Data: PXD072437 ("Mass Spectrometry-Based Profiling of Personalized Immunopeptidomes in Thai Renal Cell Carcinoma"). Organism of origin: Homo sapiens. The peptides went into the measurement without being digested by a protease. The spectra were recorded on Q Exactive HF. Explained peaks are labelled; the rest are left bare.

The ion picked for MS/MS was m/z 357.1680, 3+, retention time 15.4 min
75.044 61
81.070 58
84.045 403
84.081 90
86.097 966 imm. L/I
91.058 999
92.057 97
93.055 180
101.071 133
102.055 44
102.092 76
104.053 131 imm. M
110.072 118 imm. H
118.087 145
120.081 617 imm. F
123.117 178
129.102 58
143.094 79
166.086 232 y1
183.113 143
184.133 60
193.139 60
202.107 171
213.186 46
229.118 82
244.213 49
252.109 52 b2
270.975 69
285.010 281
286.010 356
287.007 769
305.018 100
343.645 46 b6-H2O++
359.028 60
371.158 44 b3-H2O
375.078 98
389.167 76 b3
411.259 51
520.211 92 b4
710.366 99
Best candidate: NHHMPSISF (95%)
Elemental formula: C47H68N14O13S | Monoisotopic mass: 1068.4811 Da | Precursor mass error: +1.0 ppm | Intensity explained: 32% | Bonds covered: 4 of 8 | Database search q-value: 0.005 | Protein match: SHC-transforming protein 2 (SHC2, P98077) | Observed mass: 1068.482 Da